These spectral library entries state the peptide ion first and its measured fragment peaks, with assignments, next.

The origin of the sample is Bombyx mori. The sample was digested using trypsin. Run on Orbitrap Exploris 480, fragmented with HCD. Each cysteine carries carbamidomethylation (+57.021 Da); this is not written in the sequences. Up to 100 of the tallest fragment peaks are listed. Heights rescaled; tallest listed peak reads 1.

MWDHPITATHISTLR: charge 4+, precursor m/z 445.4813
156.077  0.054
158.094  0.041 y(1)-17
159.061  0.041
159.092  0.242 imm. W
167.056  0.098
169.098  0.026
169.134  0.046
170.060  0.448
173.092  0.032
173.129  0.500
175.119  0.277 y(1)
183.149  0.204
187.087  0.046
187.144  0.026
197.129  0.026
198.128  0.031
201.124  0.084
211.144  0.069
215.139  0.045
217.137  0.028
218.150  0.038
223.062  0.040
223.156  0.054
225.043  0.061
225.098  0.080
233.165  0.044
233.622  0.026
236.066  0.035
251.151  0.038
253.094  0.162
257.162  0.027
260.197  0.029
261.161  0.087
262.131  0.041
271.178  0.032 y(2)-17
272.176  0.040
274.187  0.072
277.136  0.079
288.135  0.037
290.132  0.073 a(2)
298.123  0.042
303.215  0.027
305.128  0.041
312.193  0.031 int(PIT)
313.129  0.237
315.203  0.173
324.987  0.034
332.199  0.041
333.124  0.054
341.019  0.357
345.226  0.061
359.029  1.000
363.717  0.090 y(6)(2+)
374.651  0.034
387.270  0.047
389.251  0.042 y(3)
414.243  0.068 y(7)(2+)
416.182  0.141
417.175  0.034
418.231  0.037
421.162  0.028
426.238  0.046
427.256  0.053
428.243  0.087
429.090  0.108
432.257  0.222
439.172  0.067 int(WDH)
439.532  0.026
452.174  0.148
476.284  0.405 y(4)
479.233  0.035
500.283  0.112 y(9)(2+)
522.219  0.027
530.259  0.033
533.269  0.038
545.727  0.048
547.287  0.056
556.829  0.051 y(10)(2+)
567.737  0.041
568.246  0.028
574.265  0.055
589.370  0.283 y(5)
591.259  0.044
592.270  0.031
604.306  0.143
605.353  0.102 y(11)(2+)
621.329  0.033
710.357  0.028
717.396  0.073
718.385  0.029
719.410  0.038
726.430  0.104 y(6)
792.367  0.063
827.474  0.067 y(7)
887.406  0.028
898.513  0.052 y(8)
904.441  0.035
999.557  0.131 y(9)
1112.646  0.031 y(10)
1209.704  0.026 y(11)
Confidence: secure

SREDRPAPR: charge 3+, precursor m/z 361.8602
113.071  0.031
115.086  0.094
116.071  0.035
129.066  0.019
129.103  0.145
130.061  0.030
130.087  0.056
133.045  0.021
135.048  0.179
136.076  0.085
140.082  0.043
141.102  0.026
147.113  0.134
152.082  0.029
157.109  0.022 y(1)-18
158.093  0.055 y(1)-17
161.026  0.023
169.098  0.031
174.056  0.040
175.119  0.400 y(1)
176.984  0.018
178.053  0.270
181.097  0.099
187.145  0.025
200.140  0.042
201.123  0.034
207.113  0.024
209.093  0.051
215.114  0.045
220.635  0.050 y(4)(2+)
225.098  0.024
227.115  0.080 b(2)-17
228.277  0.022
232.076  0.061
244.141  0.060 b(2)
248.160  0.022
250.087  0.059
255.113  0.027
255.144  0.102 y(2)-17
257.130  0.028
262.148  0.020
263.151  0.025
272.171  0.150 y(2)
274.184  0.025
286.151  0.027
287.133  0.017
290.172  0.027 y(5)-17(2+)
298.685  0.183 y(5)(2+)
304.162  1.000
308.662  0.052
313.167  0.022
314.142  0.052
322.658  0.149 b(5)(2+)
326.145  0.137
327.502  0.032
332.192  0.199
342.178  0.079
343.209  0.053 y(3)
344.018  0.026
344.153  0.093
345.050  0.047
345.187  0.057 a(3)
352.185  0.054
352.666  0.018
356.198  0.164 y(6)(2+)
373.185  0.066 b(3)
392.706  0.088
406.705  0.076 b(7)(2+)
411.716  0.037 y(7)-18(2+)
412.208  0.024 y(7)-17(2+)
416.223  0.033
420.721  0.148 y(7)(2+)
426.216  0.041
440.263  0.357 y(4)
463.744  0.030
464.236  0.070
469.268  0.024
481.746  0.022
488.209  0.137 b(4)
490.257  0.058 y(8)-17(2+)
490.766  0.022
496.225  0.031
497.236  0.022
505.235  0.081
513.251  0.094
532.243  0.029
533.777  0.028
565.244  0.052
587.247  0.021
602.287  0.025
627.287  0.081 b(5)-17
757.464  0.022
Confidence: secure

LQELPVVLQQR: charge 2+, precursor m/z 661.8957
147.113  0.036
158.093  0.016 y(1)-17
159.092  0.035
159.113  0.014
169.134  0.037 int(PV-28)
175.119  0.086 y(1)
185.165  0.018
197.129  0.055 int(PV)
199.181  0.049
200.104  0.021
201.124  0.015
208.097  0.025
212.104  0.013
214.156  0.027 a(2)
215.138  0.016
221.129  0.016
225.124  0.113 b(2)-17
226.083  0.012
227.176  0.023
229.117  0.012
230.114  0.011 int(QE-28)
240.098  0.022 int(QE-18)
241.081  0.011
242.150  0.433 b(2)
243.159  0.027
244.093  0.022
244.166  0.024
248.162  0.012
257.125  0.013 int(QQ)
258.109  0.068 int(QE)
286.151  0.015 y(2)-17
296.198  0.028 int(PVV)
303.179  0.015 y(2)
322.188  0.018
343.200  0.016 a(3)
353.183  0.035 b(3)-18
354.167  0.058 b(3)-17
357.177  0.027
371.193  0.363 b(3)
409.284  0.012 int(LPVV)
414.208  0.015 y(3)-17
420.262  0.043 y(7)(2+)
428.213  0.011
431.237  0.032 y(3)
441.246  0.012
456.285  0.017 a(4)
467.253  0.012 b(4)-17
470.262  0.026
484.279  0.025 b(4)
527.295  0.014 y(4)-17
537.343  0.011 int(PVVLQ)
544.322  0.057 y(4)
548.266  0.020
583.351  0.015
596.352  0.014 y(10)-18(2+)
617.325  0.014
633.358  0.034
643.395  0.074 y(5)
644.384  0.017
648.359  0.013
652.343  0.031
654.379  0.014
716.343  0.039
717.336  0.039
742.460  0.042 y(6)
766.388  0.013
767.386  0.013
794.412  0.011
822.486  0.042 y(7)-17
830.386  0.014
831.387  0.016
839.512  1.000 y(7)
952.597  0.142 y(8)
1063.635  0.017 y(9)-18
1064.624  0.013
1081.639  0.306 y(9)
1192.675  0.021 y(10)-17
Confidence: secure

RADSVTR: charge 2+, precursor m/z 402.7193
86.097  0.157
87.056  0.056
110.071  0.218
112.087  0.175 imm. R-17
115.087  0.068
116.071  0.238
129.018  0.091
129.103  0.164
130.087  0.095
136.075  0.059
141.102  0.061
143.082  0.050
147.113  0.095
151.080  0.039
155.565  0.044
157.013  0.100
157.108  0.070 y(1)-18
158.093  0.135 y(1)-17
161.092  0.075
167.093  0.041
175.119  1.000 y(1)
185.082  0.177
195.090  0.049
201.124  0.073 int(VT)
228.291  0.047
229.119  0.081
241.129  0.044
249.700  0.045
253.567  0.041
259.140  0.094 y(2)-17
288.203  0.425
343.173  0.128 b(3)
370.905  0.056
371.711  0.058
373.192  0.044
386.205  0.083
393.716  0.067 prec-18(2+)
394.206  0.354 prec-17(2+)
430.208  0.095 b(4)
462.269  0.149 y(4)
501.283  0.080 a(5)
529.275  0.108 b(5)
532.237  0.051
567.247  0.057
577.293  0.055 y(5)
586.300  0.051
602.329  0.056 a(6)
630.324  0.081 b(6)
648.334  0.130 y(6)
693.319  0.042
693.903  0.044
745.391  0.068
Confidence: secure

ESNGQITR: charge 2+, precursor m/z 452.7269
101.071  0.254 imm. Q
102.055  0.377 a(1)
110.071  0.160
126.055  0.144
129.066  0.086
129.102  0.956
130.086  0.524
136.076  0.079
138.056  0.057
139.051  0.068
147.113  1.000
158.093  0.093 y(1)-17
159.077  0.071
171.076  0.276
172.072  0.132
175.119  0.693 y(1)
181.061  0.261
186.088  0.114
189.086  0.188 a(2)
198.088  0.064
199.071  0.309 b(2)-18
200.104  0.065
209.057  0.087
212.103  0.089
217.084  0.064 b(2)
224.104  0.059
226.084  0.073
227.067  0.196
240.134  0.217
252.098  0.316
257.161  0.219
258.144  0.497
259.145  0.130
262.086  0.180
269.125  0.069
270.109  0.227
272.147  0.065
275.172  0.227
276.167  0.836 y(2)
283.106  0.116
295.105  0.156
297.120  0.125
298.104  0.541
303.213  0.234
307.667  0.073
311.172  0.099
313.114  0.140 b(3)-18
314.146  0.075
333.122  0.137
335.136  0.202
338.137  0.066
346.209  0.312
353.147  0.180
370.136  0.401 b(4)-18
380.157  0.090
381.143  0.080
387.164  0.059 int(SNGQ)
389.251  0.689 y(3)
394.667  0.056
398.166  0.186
403.179  0.063
403.675  0.074
412.184  0.132
420.697  0.072
426.201  0.109
427.128  0.065
435.209  0.085
443.225  0.254
444.220  0.090
445.139  0.332
460.252  0.568
481.169  0.135
495.182  0.149
500.287  0.110 y(4)-17
514.158  0.119
517.309  0.194 y(4)
526.266  0.099
543.288  0.217
548.212  0.070
549.229  0.094
557.305  0.105 y(5)-17
559.180  0.179
566.222  0.227
574.333  0.517 y(5)
584.318  0.086
590.262  0.120
592.294  0.077
607.286  0.350
612.204  0.063
614.326  0.056
630.220  0.261
654.321  0.159
671.344  0.095 y(6)-17
678.321  0.081
688.375  0.434 y(6)
693.356  0.162
758.384  0.056 y(7)-17
775.413  0.143 y(7)
786.375  0.072
807.397  0.210
Confidence: secure